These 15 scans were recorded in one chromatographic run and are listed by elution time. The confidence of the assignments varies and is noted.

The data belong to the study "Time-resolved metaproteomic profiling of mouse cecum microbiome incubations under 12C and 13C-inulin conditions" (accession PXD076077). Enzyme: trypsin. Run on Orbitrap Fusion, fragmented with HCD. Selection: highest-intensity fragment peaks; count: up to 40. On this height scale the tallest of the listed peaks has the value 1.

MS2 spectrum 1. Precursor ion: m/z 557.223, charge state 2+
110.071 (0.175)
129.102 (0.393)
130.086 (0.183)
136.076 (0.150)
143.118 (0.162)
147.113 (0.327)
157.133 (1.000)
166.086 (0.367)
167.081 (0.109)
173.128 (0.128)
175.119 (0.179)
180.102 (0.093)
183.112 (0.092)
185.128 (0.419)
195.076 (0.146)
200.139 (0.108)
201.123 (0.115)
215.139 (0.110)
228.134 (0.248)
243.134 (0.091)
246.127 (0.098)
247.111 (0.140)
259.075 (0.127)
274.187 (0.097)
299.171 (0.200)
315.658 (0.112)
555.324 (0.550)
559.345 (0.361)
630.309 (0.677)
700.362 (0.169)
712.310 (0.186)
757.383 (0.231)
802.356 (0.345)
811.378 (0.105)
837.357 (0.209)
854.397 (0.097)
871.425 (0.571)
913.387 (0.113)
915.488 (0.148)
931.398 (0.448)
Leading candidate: EM(ox)C(cam)NMDAVK (90%)
Mods: oxidation on M2 and carbamidomethylation on C3
Monoisotopic mass: 1112.4301 Da
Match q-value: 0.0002
Measured neutral mass: 1112.431 Da
Peak labels: 147.11 y1 +K; 837.36 y7; 129.10 y1-18; 130.09 y1-17; 259.08 b2-18

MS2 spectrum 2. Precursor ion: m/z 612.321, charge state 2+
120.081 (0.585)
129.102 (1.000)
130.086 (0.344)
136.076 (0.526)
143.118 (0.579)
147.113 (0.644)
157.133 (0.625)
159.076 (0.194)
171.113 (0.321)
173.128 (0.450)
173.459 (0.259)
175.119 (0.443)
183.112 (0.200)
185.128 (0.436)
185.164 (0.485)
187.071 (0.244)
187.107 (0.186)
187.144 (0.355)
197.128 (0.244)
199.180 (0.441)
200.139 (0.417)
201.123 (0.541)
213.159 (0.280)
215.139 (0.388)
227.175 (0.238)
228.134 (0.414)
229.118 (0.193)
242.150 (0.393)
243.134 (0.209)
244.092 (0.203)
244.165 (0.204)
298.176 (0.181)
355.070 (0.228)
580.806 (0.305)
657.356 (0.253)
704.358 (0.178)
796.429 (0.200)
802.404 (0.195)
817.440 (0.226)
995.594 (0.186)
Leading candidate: GEGAILVDHQGK (90%)
Mods: none
Monoisotopic mass: 1222.6306 Da
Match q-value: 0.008
Measured neutral mass: 1222.627 Da
Peak labels: 147.11 y1 +K; 796.43 y7; 187.07 b2 +GE; 244.09 b3 +G; 129.10 y1-18; 130.09 y1-17; 187.11 y2-17; 159.08 a2

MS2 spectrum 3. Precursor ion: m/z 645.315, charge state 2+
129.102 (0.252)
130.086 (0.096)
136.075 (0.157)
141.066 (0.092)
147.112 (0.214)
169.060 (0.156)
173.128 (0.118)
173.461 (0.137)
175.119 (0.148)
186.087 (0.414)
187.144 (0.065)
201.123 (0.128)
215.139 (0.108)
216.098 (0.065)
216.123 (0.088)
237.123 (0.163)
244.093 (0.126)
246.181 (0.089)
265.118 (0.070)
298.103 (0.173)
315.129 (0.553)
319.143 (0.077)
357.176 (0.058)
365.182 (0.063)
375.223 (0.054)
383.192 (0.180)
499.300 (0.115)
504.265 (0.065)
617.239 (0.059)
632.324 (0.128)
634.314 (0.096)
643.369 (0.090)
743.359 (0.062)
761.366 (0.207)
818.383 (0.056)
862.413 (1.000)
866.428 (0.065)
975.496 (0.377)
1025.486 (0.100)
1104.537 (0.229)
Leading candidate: ANEITEQEEVK (99%)
Mods: none
Monoisotopic mass: 1288.6147 Da
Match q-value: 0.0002
Measured neutral mass: 1288.615 Da
Peak labels: 147.11 y1 +K; 246.18 y2 +V; 375.22 y3 +E; 504.27 y4 +E; 632.32 y5 +Q; 761.37 y6 +E; 862.41 y7 +T; 975.50 y8 +I; 1104.54 y9 +E; 186.09 b2 +AN; 315.13 b3 +E; 129.10 y1-18; 130.09 y1-17; 743.36 y6-18; 169.06 b2-17; 298.10 b3-17; 187.14 internal IT-28; 215.14 internal IT; 216.10 internal NE-28; 244.09 internal NE; 357.18 internal NEI

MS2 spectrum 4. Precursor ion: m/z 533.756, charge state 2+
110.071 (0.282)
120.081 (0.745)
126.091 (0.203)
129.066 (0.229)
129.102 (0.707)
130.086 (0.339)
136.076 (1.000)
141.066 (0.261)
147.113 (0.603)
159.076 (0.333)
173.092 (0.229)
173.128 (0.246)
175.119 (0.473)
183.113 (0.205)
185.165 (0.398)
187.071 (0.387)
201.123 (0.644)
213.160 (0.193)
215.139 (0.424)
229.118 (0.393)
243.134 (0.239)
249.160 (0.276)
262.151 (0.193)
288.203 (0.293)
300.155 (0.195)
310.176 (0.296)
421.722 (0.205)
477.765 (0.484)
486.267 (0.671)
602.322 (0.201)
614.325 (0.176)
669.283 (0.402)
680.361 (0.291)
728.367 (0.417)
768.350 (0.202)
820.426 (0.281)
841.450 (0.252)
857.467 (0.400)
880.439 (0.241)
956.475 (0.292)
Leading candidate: ADAEAYLGEK (90%)
Mods: none
Monoisotopic mass: 1065.4979 Da
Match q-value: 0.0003
Measured neutral mass: 1065.497 Da
Peak labels: 147.11 y1 +K; 680.36 y6; 880.44 y8 +AE; 187.07 b2 +AD; 129.10 y1-18; 130.09 y1-17; 159.08 a2; 300.16 internal LGE; 136.08 imm Y

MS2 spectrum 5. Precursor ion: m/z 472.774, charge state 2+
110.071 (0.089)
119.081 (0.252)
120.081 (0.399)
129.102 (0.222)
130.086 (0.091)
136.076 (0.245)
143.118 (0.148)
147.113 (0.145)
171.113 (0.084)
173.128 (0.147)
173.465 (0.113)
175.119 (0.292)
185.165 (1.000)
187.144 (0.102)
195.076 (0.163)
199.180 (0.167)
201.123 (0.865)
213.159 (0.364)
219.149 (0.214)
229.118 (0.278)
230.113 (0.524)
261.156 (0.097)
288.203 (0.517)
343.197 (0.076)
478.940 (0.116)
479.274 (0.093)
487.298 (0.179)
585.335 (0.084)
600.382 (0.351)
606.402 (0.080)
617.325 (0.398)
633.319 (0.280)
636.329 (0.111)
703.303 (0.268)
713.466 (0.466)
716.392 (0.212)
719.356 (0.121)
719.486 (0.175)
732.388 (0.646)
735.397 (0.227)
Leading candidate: VIVTEDLR (50%) / VLVTEDIR (50%)
The sequence fits with Ile and with Leu.
Measured neutral mass: 943.533 Da
Peak labels (best match): 175.12 y1 +R; 288.20 y2 +L; 633.32 y5 +TED; 732.39 y6 +V; 213.16 b2 +VI; 185.17 a2

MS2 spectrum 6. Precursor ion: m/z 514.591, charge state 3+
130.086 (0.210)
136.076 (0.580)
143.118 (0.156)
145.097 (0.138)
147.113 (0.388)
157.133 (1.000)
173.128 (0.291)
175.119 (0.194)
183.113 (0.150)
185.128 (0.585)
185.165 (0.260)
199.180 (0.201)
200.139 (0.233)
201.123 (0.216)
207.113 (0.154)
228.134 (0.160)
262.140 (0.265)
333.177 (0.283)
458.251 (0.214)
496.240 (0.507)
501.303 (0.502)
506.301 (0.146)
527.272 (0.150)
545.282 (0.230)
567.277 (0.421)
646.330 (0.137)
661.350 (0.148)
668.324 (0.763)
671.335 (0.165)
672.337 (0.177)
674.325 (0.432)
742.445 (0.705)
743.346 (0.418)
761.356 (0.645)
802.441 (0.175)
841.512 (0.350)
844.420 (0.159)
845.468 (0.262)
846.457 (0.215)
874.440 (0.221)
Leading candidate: RPGFSESLTAYADK (99%)
Mods: none
Monoisotopic mass: 1540.7522 Da
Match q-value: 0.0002
Measured neutral mass: 1540.751 Da
Peak labels: 147.11 y1 +K; 262.14 y2 +D; 333.18 y3 +A; 496.24 y4 +Y; 567.28 y5 +A; 668.32 y6 +T; 458.25 b4; 545.28 b5 +S; 674.33 b6 +E; 761.36 b7 +S; 874.44 b8 +L; 130.09 y1-17; 527.27 b5-18; 743.35 b7-18; 646.33 a6; 173.13 internal SL-28; 183.11 internal SL-18; 201.12 internal SL; 136.08 imm Y

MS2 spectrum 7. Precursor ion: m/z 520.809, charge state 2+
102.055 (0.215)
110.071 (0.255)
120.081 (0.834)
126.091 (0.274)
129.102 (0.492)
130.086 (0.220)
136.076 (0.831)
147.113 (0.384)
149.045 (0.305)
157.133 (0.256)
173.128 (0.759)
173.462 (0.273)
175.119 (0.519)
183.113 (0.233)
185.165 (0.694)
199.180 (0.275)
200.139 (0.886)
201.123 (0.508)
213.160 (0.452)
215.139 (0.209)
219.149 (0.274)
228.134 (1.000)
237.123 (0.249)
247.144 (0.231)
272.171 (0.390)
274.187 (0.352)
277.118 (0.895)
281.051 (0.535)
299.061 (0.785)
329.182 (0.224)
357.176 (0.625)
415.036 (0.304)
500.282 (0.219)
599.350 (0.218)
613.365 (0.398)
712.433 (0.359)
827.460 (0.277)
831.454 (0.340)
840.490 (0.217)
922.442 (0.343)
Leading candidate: SLQVLVEPR (99%)
Mods: none
Monoisotopic mass: 1039.6026 Da
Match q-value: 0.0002
Measured neutral mass: 1039.603 Da
Peak labels: 175.12 y1 +R; 272.17 y2 +P; 500.28 y4 +VE; 613.37 y5 +L; 712.43 y6 +V; 840.49 y7 +Q; 201.12 b2 +SL; 329.18 b3 +Q; 183.11 b2-18; 173.13 a2; 102.06 imm E

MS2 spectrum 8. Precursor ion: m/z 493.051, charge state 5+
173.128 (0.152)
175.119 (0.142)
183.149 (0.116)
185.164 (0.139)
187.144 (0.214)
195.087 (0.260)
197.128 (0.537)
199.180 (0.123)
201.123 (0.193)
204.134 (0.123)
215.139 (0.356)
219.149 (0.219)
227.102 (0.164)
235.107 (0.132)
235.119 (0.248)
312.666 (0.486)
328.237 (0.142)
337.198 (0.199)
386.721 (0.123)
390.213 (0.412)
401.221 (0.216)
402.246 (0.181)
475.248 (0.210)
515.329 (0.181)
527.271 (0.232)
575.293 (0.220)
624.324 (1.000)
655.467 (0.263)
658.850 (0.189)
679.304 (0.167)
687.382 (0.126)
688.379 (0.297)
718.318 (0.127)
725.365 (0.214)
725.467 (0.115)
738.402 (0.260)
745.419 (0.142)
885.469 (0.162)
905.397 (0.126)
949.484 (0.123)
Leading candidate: ELVGHGIQPSIHEDPEVPHWGK (60%)
Measured neutral mass: 2460.219 Da
Peak labels: 204.13 y2 +GK; 390.21 y3 +W; 527.27 y4 +H; 624.32 y5 +P; 312.67 y5(2+); 949.48 y8 +PEV; 475.25 y8(2+); 575.29 b6-18; 688.38 b7-18; 215.14 a2; 679.30 internal PSIHED

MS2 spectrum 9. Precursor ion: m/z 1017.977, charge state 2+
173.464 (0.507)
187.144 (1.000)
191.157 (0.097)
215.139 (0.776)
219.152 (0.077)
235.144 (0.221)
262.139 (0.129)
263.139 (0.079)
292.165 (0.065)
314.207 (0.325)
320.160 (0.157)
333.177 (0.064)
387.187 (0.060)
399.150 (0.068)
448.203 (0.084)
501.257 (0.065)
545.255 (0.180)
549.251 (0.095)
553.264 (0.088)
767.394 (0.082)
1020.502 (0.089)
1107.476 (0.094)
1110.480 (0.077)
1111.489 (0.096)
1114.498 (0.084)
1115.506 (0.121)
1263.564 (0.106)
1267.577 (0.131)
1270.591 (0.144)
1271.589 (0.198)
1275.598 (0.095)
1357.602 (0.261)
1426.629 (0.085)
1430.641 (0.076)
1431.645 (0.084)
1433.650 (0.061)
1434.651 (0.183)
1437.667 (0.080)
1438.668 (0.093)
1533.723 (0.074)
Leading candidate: LGTDYKPFNYYGAPDADK (90%)
Mods: none
Monoisotopic mass: 2033.9371 Da
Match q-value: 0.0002
Measured neutral mass: 2033.939 Da
Peak labels: 262.14 y2 +DK; 333.18 y3 +A; 448.20 y4 +D; 545.26 y5 +P; 1357.60 y12; 387.19 b4

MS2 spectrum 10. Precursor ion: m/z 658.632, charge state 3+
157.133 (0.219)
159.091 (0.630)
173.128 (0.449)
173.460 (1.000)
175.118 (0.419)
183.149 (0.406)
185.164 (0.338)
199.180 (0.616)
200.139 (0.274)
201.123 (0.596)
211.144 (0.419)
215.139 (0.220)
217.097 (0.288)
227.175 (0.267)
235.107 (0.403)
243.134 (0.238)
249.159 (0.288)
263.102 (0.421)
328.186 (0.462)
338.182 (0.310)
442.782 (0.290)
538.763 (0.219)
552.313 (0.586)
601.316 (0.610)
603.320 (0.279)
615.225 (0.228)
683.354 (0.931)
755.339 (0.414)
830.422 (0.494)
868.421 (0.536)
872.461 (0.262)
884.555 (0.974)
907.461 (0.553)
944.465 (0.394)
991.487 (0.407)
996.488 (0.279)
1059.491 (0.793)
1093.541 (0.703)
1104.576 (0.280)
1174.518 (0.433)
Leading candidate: ISPDSDEAYQLAQDFM(ox)K (90%)
Mods: oxidation on M16
Monoisotopic mass: 1972.8724 Da
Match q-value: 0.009
Measured neutral mass: 1972.874 Da
Peak labels: 755.34 y6; 868.42 y7 +L; 996.49 y8 +Q; 201.12 b2 +IS; 173.13 a2

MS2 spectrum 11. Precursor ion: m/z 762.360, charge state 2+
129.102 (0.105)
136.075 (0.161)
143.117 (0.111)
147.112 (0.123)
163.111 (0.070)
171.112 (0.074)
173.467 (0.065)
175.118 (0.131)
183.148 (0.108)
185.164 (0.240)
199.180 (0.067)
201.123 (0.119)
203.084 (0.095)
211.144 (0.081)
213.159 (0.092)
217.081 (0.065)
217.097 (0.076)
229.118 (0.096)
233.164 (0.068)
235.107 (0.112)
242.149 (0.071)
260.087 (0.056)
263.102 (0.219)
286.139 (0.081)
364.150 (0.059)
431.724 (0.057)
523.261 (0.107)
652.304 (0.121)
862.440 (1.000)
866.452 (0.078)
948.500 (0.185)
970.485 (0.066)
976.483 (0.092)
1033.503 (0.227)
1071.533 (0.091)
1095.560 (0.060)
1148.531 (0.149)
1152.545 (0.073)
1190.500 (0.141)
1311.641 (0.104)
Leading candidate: FDLDGNPIENSFR (99%)
Mods: none
Monoisotopic mass: 1522.7052 Da
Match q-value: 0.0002
Measured neutral mass: 1522.705 Da
Peak labels: 175.12 y1 +R; 523.26 y4 +NSF; 652.30 y5 +E; 862.44 y7 +PI; 431.72 y7(2+); 976.48 y8 +N; 1033.50 y9 +G; 1148.53 y10 +D; 263.10 b2 +FD; 235.11 a2; 183.15 internal PI-28; 201.12 internal DL-28; 211.14 internal PI; 229.12 internal DL; 286.14 internal LDG

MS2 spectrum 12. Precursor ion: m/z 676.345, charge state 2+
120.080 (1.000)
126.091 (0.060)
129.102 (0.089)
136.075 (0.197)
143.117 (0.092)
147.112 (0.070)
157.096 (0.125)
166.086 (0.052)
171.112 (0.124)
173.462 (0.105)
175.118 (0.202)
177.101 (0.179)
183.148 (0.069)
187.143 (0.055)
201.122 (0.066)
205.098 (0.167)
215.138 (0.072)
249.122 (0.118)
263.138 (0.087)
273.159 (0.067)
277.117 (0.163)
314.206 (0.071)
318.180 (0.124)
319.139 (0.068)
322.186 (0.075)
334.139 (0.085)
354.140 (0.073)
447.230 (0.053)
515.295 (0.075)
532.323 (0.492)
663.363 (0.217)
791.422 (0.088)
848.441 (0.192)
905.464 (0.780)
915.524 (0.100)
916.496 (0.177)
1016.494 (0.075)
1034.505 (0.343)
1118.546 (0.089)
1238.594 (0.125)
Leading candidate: LGFEGGQMPLFR (99%)
Mods: none
Monoisotopic mass: 1350.6754 Da
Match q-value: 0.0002
Measured neutral mass: 1350.675 Da
Peak labels: 175.12 y1 +R; 322.19 y2 +F; 532.32 y4 +PL; 663.36 y5 +M; 791.42 y6 +Q; 848.44 y7 +G; 905.46 y8 +G; 1034.51 y9 +E; 1238.59 y11 +GF; 171.11 b2 +LG; 318.18 b3 +F; 515.30 y4-17; 1016.49 y9-18; 143.12 a2; 177.10 internal GF-28; 205.10 internal GF; 249.12 internal FE-28; 277.12 internal FE; 334.14 internal GFE; 120.08 imm F

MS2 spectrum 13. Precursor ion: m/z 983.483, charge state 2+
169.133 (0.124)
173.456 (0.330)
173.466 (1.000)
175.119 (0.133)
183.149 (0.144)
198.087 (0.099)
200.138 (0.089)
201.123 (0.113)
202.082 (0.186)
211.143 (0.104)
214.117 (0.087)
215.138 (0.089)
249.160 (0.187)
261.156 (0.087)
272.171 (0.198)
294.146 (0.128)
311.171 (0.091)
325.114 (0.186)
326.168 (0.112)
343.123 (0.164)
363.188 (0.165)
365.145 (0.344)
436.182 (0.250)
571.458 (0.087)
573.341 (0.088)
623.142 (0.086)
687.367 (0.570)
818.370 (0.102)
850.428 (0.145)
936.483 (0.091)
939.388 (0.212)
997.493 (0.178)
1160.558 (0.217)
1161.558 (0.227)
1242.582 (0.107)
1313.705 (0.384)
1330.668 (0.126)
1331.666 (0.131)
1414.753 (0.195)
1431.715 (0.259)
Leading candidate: SNYAVTGLYFYPAGVSEK (99%)
Mods: none
Monoisotopic mass: 1964.9520 Da
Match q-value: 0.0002
Measured neutral mass: 1964.951 Da
Peak labels: 363.19 y3 +SEK; 687.37 y7; 850.43 y8 +Y; 997.49 y9 +F; 1160.56 y10 +Y; 1330.67 y12 +GL; 1431.72 y13 +T; 202.08 b2 +SN; 365.15 b3 +Y; 436.18 b4 +A; 1161.56 y10 isotope; 1331.67 y12 isotope

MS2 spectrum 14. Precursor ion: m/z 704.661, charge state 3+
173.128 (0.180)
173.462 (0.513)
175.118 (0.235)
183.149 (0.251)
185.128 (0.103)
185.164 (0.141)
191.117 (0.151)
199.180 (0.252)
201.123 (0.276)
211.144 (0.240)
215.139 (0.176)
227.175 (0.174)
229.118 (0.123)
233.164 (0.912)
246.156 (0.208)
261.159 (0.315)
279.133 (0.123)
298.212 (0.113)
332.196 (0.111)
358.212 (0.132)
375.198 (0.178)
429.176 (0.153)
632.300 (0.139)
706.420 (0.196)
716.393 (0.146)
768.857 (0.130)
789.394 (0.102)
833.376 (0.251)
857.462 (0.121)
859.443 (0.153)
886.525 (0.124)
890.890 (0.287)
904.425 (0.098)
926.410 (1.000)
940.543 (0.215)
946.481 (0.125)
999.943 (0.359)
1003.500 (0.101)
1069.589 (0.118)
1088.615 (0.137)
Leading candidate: LFADEVDFDRDWLDEAR (99%)
Mods: none
Monoisotopic mass: 2110.9596 Da
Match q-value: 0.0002
Measured neutral mass: 2110.961 Da
Peak labels: 175.12 y1 +R; 246.16 y2 +A; 375.20 y3 +E; 789.39 y6 +WLD; 768.86 y12(2+); 833.38 y13(2+) +E; 890.89 y14(2+) +D; 926.41 y15(2+) +A; 999.94 y16(2+) +F; 261.16 b2 +LF; 332.20 b3 +A; 233.16 a2; 201.12 internal EV-28; 229.12 internal EV

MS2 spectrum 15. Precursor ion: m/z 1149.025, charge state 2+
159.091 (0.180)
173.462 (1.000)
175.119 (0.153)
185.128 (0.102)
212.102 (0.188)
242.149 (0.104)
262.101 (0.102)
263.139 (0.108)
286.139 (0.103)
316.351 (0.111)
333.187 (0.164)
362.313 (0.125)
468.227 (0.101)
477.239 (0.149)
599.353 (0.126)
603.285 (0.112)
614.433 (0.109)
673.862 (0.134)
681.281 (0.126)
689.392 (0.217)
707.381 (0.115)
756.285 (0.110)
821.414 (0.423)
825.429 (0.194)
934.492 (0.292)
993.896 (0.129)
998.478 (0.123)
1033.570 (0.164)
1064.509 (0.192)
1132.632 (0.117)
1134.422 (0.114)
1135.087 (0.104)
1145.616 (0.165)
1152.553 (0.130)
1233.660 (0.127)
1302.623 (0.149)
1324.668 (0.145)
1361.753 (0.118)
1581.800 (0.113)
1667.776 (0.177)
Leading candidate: DGLDEDC(cam)MQTVVLPYIDSAR (90%)
Mods: carbamidomethylation on C7
Monoisotopic mass: 2296.0351 Da
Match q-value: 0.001
Measured neutral mass: 2296.035 Da
Peak labels: 175.12 y1 +R; 333.19 y3 +SA; 821.41 y7; 934.49 y8 +L; 1033.57 y9 +V; 1132.63 y10 +V; 286.14 b3 +DGL